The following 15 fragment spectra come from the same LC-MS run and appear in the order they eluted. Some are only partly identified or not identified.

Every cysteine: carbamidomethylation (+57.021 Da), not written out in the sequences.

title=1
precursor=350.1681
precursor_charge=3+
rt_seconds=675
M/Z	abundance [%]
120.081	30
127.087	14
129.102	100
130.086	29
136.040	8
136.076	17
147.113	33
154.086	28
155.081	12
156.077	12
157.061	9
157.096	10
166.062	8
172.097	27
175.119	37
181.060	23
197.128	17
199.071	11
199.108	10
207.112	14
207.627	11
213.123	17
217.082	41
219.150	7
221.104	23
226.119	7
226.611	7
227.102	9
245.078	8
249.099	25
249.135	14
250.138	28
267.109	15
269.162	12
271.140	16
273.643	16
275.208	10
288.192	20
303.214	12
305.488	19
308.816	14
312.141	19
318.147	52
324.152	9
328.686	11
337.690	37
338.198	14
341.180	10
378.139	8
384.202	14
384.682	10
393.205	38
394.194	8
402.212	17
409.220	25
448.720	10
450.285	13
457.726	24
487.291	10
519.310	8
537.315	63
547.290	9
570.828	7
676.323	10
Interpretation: DEEHSFRK isolated at M+1
Match confidence: very high
Competing matches: none close
Peaks accounted for:
129.102,y1-H2O
537.315,y4
217.082,a2
393.205,y6-H2O++
337.690,y5++
147.113,y1
120.081,immonium F
130.086,y1-NH3
457.726,y7-H2O++
402.212,y6++
450.285,y3
303.214,y2
269.162,y4++
328.686,y5-H2O++
245.078,b2
519.310,y4-H2O

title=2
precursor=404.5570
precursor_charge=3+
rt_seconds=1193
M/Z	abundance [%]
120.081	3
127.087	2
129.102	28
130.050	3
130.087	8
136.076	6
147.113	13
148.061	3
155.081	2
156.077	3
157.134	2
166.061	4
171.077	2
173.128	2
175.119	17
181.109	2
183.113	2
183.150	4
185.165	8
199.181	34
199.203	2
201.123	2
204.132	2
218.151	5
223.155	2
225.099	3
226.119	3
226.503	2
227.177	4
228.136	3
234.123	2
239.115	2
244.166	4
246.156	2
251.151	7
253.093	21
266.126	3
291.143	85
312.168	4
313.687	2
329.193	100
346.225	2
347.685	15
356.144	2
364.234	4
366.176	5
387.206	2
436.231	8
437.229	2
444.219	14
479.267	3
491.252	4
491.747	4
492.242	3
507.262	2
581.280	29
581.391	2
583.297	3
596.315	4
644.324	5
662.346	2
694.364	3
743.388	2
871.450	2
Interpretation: IVQQVHTGMAK
Match confidence: high
Competing matches: none close
Peaks accounted for:
129.102,y1-H2O
147.113,y1
436.231,y8++
130.087,y1-NH3
185.165,a2
218.151,y2
644.324,y6
491.747,y9-NH3++
491.252,y9-H2O++
507.262,y5
743.388,y7
871.450,y8
201.123,y2-NH3

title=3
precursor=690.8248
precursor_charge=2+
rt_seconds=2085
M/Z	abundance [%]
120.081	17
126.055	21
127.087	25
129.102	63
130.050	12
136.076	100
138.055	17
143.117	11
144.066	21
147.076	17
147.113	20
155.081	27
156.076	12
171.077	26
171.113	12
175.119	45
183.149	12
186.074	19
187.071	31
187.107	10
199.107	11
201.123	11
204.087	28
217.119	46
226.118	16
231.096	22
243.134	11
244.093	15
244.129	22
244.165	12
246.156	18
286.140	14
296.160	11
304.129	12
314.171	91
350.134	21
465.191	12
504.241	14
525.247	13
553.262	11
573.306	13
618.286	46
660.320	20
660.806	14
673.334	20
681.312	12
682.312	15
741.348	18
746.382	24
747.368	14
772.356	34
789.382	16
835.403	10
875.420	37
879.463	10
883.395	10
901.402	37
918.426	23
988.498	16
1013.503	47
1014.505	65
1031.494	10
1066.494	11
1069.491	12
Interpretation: EGYLEK[Carbamyl]NEEAR
Match confidence: high
Competing matches: none close
Peaks accounted for:
136.076,immonium Y
1013.503,y8-H2O
618.286,y5
175.119,y1
901.402,y7-NH3
772.356,y6-NH3
187.071,b2
918.426,y7
350.134,b3
246.156,y2
789.382,y6
682.312,precursor-NH3++
504.241,y4

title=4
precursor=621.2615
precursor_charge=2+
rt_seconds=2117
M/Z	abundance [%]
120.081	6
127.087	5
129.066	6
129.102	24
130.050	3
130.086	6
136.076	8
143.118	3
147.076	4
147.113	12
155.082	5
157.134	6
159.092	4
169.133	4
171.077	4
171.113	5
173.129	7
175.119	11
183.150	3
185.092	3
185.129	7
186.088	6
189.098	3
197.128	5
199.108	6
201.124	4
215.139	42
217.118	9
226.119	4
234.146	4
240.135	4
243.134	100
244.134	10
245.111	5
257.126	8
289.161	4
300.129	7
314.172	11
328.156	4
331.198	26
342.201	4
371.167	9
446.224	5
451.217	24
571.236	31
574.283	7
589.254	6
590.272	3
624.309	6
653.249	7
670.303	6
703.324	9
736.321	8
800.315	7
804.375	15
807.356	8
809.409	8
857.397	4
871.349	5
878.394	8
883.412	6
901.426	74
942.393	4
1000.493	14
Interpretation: [Carbamyl]-AGQAAFGNM[Oxidation]CR
Match confidence: very low
Competing matches: none close
Peaks accounted for:
175.119,y1
371.167,b4
736.321,y6-CH4SO
878.394,y8-CH4SO
807.356,y7-CH4SO
300.129,b3
653.249,y5
800.315,y6
120.081,immonium F
589.254,y5-CH4SO
871.349,y7
942.393,y8

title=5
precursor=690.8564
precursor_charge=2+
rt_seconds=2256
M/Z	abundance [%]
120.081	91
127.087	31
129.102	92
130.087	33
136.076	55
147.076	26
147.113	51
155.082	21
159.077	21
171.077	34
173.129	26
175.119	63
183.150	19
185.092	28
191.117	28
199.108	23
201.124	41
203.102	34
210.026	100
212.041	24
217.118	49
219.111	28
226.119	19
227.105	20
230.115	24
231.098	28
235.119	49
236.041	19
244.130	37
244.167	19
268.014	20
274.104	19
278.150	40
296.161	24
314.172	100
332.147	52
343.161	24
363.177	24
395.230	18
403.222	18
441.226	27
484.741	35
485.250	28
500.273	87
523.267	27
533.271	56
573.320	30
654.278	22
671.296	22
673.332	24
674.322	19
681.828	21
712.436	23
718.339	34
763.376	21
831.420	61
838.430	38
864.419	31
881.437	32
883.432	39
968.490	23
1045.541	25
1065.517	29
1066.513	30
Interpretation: ISNPHLEDAVER isolated at M+1
Match confidence: high
Competing matches: none close
Peaks accounted for:
175.119,y1
831.420,y7
533.271,y9++
201.124,b2
484.741,y8++
718.339,y6
173.129,a2
968.490,y8
681.828,precursor-NH3++

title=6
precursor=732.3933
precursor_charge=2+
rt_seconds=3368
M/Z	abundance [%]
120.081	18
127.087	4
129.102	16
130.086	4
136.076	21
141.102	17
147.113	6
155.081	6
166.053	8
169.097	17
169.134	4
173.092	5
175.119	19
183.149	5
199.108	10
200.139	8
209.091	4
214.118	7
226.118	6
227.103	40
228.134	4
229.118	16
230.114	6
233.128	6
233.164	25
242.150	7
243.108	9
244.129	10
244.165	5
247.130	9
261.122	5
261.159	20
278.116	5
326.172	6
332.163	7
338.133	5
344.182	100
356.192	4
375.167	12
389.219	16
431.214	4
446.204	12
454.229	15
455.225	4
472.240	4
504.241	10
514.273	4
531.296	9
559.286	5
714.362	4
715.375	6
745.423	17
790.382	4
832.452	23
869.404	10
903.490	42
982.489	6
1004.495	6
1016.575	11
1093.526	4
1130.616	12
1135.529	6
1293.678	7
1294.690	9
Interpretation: APYNIASPTSTLAR isolated at M+2
Match confidence: very high
Competing matches: none close
Peaks accounted for:
903.490,y9
832.452,y8
136.076,immonium Y
175.119,y1
169.097,b2
745.423,y7
141.102,a2
375.167,internal-PYN
446.204,b4
1130.616,y11
1016.575,y10
1294.690,y12 isotope
531.296,a5
1293.678,y12
332.163,b3
559.286,b5

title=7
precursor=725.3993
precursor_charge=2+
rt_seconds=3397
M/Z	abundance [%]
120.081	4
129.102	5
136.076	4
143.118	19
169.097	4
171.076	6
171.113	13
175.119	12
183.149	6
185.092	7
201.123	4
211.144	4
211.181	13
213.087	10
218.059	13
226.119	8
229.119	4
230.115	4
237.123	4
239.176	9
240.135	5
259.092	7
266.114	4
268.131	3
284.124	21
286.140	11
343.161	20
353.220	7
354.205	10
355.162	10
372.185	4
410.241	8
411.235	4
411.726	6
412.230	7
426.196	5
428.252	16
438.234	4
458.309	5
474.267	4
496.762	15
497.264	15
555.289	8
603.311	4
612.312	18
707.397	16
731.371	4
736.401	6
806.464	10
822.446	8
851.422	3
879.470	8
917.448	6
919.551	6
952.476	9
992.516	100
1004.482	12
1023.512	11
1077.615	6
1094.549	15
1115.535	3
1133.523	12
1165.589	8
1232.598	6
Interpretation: EEISALVGPIHQR isolated at M+1
Match confidence: moderate
Competing matches: none close
Peaks accounted for:
707.397,y6
175.119,y1
354.205,y6++
806.464,y7
259.092,b2
919.551,y8
1077.615,y10

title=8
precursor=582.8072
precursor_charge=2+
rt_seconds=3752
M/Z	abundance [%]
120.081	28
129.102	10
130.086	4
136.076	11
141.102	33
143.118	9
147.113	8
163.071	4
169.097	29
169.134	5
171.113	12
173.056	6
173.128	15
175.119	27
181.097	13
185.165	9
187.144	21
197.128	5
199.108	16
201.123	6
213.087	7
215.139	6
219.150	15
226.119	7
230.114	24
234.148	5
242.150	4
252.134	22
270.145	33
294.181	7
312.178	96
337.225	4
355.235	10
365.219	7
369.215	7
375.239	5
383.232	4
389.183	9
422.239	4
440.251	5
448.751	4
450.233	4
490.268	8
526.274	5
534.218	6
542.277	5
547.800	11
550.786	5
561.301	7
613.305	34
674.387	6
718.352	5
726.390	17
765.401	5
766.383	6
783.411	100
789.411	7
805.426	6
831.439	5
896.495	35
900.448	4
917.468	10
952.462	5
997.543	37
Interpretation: FVQDLADSLR isolated at M+1
Match confidence: high
Competing matches: none close
Peaks accounted for:
120.081,immonium F
175.119,y1
219.150,a2
917.468,y8
490.268,y4
789.411,y7
561.301,y5
674.387,y6
375.239,y3
900.448,y8-NH3
450.233,y8-H2O++

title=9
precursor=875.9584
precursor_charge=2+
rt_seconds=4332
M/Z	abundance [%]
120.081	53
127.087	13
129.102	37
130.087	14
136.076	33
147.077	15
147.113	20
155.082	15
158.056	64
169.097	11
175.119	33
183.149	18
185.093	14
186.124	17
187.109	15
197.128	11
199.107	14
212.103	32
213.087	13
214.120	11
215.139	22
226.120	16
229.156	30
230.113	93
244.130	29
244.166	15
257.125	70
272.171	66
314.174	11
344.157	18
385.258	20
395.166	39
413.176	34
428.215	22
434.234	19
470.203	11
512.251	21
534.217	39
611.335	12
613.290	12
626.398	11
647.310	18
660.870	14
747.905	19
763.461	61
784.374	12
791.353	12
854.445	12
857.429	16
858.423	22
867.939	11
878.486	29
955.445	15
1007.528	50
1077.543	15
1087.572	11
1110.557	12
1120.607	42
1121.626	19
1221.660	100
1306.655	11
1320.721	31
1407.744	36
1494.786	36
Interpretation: [Carbamyl]-NVSSVTLEDHQILPR
Match confidence: high
Competing matches: none close
Peaks accounted for:
1221.660,y10
257.125,b2
272.171,y2
158.056,b1
763.461,y6
1007.528,y8
1120.607,y9
1494.786,y13
1407.744,y12
413.176,b4-H2O
175.119,y1
1320.721,y11
878.486,y7
215.139,internal-TL
512.251,b5-H2O
385.258,y3
747.905,y13++
344.157,b3
187.109,internal-VS
660.870,y11++
613.290,b6-H2O
611.335,y10++
626.398,y5
197.128,internal-TL-H2O
169.097,internal-VS-H2O

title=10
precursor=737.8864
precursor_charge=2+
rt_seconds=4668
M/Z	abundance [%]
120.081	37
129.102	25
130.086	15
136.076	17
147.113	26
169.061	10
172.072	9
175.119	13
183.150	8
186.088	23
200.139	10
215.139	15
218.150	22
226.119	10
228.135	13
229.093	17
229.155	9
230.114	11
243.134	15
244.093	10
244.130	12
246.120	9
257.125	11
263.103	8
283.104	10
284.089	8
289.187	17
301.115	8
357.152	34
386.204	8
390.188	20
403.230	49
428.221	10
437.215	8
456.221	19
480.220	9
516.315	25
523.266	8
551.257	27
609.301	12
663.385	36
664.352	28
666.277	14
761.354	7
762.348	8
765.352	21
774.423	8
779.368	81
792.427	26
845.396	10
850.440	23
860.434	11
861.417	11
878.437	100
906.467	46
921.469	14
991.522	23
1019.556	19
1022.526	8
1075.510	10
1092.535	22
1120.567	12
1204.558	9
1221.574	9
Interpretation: [Carbamyl]-GQQVLPSIGFGSNK
Match confidence: very low
Competing matches: none close
Peaks accounted for:
906.467,y9
120.081,immonium F
357.152,b3
147.113,y1
129.102,y1-H2O
456.221,b4
1019.556,y10
229.093,b2
130.086,y1-NH3
609.301,y6
244.130,y2-NH3

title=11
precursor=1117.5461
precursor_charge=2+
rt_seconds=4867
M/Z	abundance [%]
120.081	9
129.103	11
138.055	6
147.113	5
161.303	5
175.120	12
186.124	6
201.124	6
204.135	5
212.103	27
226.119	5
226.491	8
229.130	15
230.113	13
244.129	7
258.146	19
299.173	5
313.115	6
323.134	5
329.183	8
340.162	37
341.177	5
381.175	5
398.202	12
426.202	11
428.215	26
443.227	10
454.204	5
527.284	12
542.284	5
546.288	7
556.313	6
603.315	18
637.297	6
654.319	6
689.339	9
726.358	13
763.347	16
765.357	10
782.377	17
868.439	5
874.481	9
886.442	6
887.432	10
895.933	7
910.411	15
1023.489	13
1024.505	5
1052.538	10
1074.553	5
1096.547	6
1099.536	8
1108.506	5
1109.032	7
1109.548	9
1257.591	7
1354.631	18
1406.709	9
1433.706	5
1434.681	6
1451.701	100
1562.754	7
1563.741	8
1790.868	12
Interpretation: SGLANPNQPPSFLFCGPSGTGK isolated at M+1
Match confidence: very high
Competing matches: none close
Peaks accounted for:
1451.701,y14
340.162,internal-PNQ
212.103,internal-NP
258.146,b3
1354.631,y13
603.315,y7
782.377,b8
763.347,y8
910.411,y9
1023.489,y10
726.358,y14++
1790.868,y17
129.103,y1-H2O
426.202,b5-NH3
443.227,b5
765.357,b8-NH3
887.432,y17-NH3++
120.081,immonium F
329.183,b4
895.933,y17++
1562.754,y15-NH3
546.288,y6
1257.591,y12
186.124,y2-H2O
1434.681,y14-NH3
654.319,b7
637.297,b7-NH3
1108.506,precursor-NH3++
299.173,internal-LAN
1433.706,y14-H2O
204.135,y2
454.204,internal-NPNQ
147.113,y1
226.119,internal-QP

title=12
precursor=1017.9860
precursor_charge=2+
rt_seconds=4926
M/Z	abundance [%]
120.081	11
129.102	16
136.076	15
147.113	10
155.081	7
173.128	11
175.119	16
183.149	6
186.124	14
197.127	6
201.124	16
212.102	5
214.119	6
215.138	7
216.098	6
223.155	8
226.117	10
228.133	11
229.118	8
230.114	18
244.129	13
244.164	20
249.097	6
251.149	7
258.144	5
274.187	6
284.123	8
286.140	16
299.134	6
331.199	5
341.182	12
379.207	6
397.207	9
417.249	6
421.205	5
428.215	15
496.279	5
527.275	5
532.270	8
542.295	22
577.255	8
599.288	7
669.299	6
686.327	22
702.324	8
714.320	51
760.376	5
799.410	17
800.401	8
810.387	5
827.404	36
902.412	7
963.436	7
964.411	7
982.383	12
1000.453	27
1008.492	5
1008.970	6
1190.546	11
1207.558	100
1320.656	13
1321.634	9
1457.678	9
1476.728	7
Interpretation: DIGYQHIPFFNCPNSPK isolated at M+1
Match confidence: very high
Competing matches: none close
Peaks accounted for:
1207.558,y10
714.320,b6
827.404,b7
686.327,a6
542.295,y5
244.164,y2
799.410,a7
129.102,y1-H2O
201.124,a2
286.140,b3
428.215,y4-NH3
136.076,immonium Y
1320.656,y11
120.081,immonium F
1190.546,y10-NH3
147.113,y1
229.118,b2
702.324,y6
223.155,internal-HI-CO
577.255,b5
251.149,internal-HI
963.436,y8
379.207,internal-QHI
1008.970,precursor-NH3++
299.134,internal-PNS
212.102,internal-PN
331.199,y3
810.387,b7-NH3
258.144,a3

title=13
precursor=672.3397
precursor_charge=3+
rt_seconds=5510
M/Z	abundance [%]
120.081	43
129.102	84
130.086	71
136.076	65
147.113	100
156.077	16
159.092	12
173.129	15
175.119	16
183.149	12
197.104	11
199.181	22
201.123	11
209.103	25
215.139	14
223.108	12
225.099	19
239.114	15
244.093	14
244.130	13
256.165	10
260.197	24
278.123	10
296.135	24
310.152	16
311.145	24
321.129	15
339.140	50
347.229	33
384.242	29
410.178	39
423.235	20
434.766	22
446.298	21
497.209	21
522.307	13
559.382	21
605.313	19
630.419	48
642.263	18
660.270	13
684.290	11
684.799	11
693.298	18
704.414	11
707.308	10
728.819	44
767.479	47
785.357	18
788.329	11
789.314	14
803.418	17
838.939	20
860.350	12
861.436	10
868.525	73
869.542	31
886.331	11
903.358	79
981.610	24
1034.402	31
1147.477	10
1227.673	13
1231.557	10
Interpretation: [Carbamyl]-ASHASYQDMITHAIVSLK
Match confidence: high
Competing matches: none close
Peaks accounted for:
147.113,y1
129.102,y1-H2O
903.358,b8
868.525,y8
130.086,y1-NH3
136.076,immonium Y
339.140,b3
630.419,y6
767.479,y7
728.819,b13++
410.178,b4
347.229,y3
1034.402,b9
384.242,y7++
209.103,internal-HA
981.610,y9
311.145,a3
296.135,internal-SHA
260.197,y2
434.766,y8++
446.298,y4
497.209,b5
559.382,y5
838.939,y15++
423.235,internal-ITHA
225.099,internal-SH
605.313,y16+++
693.298,b12++
642.263,b6-H2O
785.357,b14++
803.418,y14++
310.152,internal-THA
173.129,internal-SL-CO
321.129,b3-H2O
239.114,internal-TH
215.139,y4-NH3++
244.093,internal-QD
1227.673,y11
660.270,b6
886.331,b8-NH3
684.290,b12-H2O++
197.104,internal-SH-CO
201.123,internal-SL
788.329,b7
278.123,internal-SHA-H2O
1147.477,b10

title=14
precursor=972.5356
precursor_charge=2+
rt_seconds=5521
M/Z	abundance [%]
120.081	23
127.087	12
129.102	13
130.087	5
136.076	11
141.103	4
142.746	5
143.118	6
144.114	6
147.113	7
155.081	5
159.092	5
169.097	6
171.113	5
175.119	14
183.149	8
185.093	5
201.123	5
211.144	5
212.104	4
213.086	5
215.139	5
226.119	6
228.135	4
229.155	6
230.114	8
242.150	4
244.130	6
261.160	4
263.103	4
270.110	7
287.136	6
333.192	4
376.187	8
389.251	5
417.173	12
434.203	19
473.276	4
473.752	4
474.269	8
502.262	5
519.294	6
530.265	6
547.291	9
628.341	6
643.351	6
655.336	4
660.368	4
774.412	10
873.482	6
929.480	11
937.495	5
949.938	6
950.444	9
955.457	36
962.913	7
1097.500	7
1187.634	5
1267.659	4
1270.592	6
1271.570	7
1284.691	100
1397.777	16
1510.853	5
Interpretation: [Carbamyl]-KDFLLPSNLVAQADLTR
Match confidence: low
Competing matches: none close
Peaks accounted for:
1284.691,y12
120.081,immonium F
434.203,b3
1397.777,y13
175.119,y1
417.173,b3-NH3
774.412,y7
547.291,b4
183.149,internal-LP-CO
376.187,internal-DFL
270.110,b2-NH3
143.118,internal-VA-CO
530.265,b4-NH3
643.351,b5-NH3
519.294,a4
873.482,y8
144.114,a1
287.136,b2
215.139,internal-LT
211.144,internal-LP
171.113,internal-VA
389.251,y3
185.093,internal-PS
1510.853,y14
1187.634,y11
263.103,internal-DF
261.160,internal-FL
660.368,b5
1267.659,y12-NH3
228.135,internal-NL

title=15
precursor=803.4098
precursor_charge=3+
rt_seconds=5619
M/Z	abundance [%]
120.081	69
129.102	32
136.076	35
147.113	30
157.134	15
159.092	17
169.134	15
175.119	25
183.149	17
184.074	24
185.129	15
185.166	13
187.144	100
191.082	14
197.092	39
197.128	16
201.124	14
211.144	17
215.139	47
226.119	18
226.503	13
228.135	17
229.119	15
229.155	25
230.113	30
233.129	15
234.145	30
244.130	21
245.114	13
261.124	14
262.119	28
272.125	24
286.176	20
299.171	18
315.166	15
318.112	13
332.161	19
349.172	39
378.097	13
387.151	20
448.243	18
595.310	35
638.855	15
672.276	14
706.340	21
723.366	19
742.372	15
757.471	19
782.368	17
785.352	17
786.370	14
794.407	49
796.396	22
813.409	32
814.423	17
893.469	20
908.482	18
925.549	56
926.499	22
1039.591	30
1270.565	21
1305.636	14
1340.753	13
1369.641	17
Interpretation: TLGGDALNALIVDDMIAQFVDSK isolated at M+2
Match confidence: high
Competing matches: none close
Peaks accounted for:
187.144,a2
120.081,immonium F
794.407,y7
215.139,b2
349.172,y3
595.310,y5
813.409,b9
129.102,y1-H2O
147.113,y1
234.145,y2
1039.591,b11
926.499,b10
796.396,b9-NH3
706.340,y6-NH3
723.366,y6
908.482,b10-H2O
299.171,internal-ALN
448.243,y4
228.135,internal-LN
197.128,b2-H2O
157.134,internal-AL-CO
742.372,b8
185.129,internal-AL

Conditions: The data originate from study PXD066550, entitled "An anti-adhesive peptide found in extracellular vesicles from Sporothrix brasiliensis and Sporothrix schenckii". This sample is of Sporothrix sp. origin. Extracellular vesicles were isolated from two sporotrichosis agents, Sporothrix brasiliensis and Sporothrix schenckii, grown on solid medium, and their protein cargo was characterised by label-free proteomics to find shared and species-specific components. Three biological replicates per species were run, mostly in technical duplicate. Enzyme: trypsin. MS/MS on Orbitrap Exploris 480, fragmentation by HCD.